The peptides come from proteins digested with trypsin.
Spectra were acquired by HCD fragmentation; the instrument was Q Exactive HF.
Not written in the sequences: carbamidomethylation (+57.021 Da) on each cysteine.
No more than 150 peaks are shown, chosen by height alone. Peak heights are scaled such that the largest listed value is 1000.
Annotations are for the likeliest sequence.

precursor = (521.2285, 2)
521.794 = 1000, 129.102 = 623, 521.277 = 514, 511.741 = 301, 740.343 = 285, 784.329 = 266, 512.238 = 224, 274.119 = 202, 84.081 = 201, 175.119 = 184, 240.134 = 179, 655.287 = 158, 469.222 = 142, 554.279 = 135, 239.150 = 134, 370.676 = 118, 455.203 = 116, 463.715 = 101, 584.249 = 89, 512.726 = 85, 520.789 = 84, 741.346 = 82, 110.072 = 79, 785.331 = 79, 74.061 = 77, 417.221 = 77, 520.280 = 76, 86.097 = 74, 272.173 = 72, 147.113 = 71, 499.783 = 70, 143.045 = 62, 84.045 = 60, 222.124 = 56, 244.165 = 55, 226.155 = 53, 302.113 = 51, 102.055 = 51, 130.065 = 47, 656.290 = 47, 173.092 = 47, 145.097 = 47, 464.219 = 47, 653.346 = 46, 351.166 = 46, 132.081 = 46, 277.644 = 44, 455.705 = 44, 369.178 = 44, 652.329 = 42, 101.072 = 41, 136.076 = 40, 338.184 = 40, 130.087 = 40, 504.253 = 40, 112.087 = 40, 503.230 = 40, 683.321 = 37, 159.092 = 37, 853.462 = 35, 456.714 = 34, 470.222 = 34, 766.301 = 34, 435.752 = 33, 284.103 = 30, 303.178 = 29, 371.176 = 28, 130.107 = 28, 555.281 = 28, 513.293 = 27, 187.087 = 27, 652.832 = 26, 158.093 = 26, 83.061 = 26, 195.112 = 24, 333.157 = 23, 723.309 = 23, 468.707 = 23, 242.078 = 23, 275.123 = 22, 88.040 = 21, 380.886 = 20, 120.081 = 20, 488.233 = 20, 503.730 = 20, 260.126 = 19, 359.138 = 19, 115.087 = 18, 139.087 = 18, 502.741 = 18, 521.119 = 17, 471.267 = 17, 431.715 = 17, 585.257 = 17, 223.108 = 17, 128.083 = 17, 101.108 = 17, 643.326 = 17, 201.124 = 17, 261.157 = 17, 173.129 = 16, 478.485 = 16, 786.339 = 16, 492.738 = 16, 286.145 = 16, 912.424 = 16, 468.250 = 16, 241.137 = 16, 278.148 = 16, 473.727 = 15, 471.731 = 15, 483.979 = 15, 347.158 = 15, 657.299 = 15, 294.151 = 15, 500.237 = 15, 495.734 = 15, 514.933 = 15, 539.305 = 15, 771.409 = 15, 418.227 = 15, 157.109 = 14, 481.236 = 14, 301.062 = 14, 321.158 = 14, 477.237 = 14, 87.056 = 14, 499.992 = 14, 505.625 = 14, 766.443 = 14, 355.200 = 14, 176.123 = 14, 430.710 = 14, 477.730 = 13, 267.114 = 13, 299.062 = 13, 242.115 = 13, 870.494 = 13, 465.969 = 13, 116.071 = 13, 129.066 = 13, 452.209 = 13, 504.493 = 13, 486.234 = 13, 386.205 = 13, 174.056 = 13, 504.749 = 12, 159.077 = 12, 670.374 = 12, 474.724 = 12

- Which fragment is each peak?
  175.12 y1 +R, 303.18 y2 +Q, 417.22 y3 +N, 554.28 y4 +H, 277.64 y4^2+, 683.32 y5 +E, 740.34 y6 +G, 370.68 y6^2+, 463.72 y7^2+ +W, 302.11 b2 +DW, 359.14 b3 +G, 157.11 y1-H2O, 158.09 y1-NH3, 333.16 y5-H2O^2+, 455.20 y7-NH3^2+, 284.10 b2-H2O, 88.04 a1, 274.12 a2, 84.05 imm E-H2O, 87.06 imm N, 101.07 imm Q, 102.06 imm E, 110.07 imm H, 112.09 imm R-NH3, 159.09 imm W, 176.12 y1 isotope, 275.12 a2 isotope, 278.15 y4^2+ isotope, 371.18 y6^2+ isotope, 418.23 y3 isotope, 455.71 y7-NH3^2+ isotope, 464.22 y7^2+ isotope, 555.28 y4 isotope, 741.35 y6 isotope

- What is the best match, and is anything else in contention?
  DWGEHNQR
ID confidence: 0.99

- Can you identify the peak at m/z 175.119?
  Ion: y1. m/z: 175.119. Corresponds to the last residue (R), charge 1+.

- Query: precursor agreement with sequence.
  Theoretical m/z = 521.2285, thus error = 0.0 ppm.

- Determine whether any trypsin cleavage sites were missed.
  No site was missed.

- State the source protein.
  Scaffold attachment factor B2 (SAFB2, Q14151), residues 846 to 853.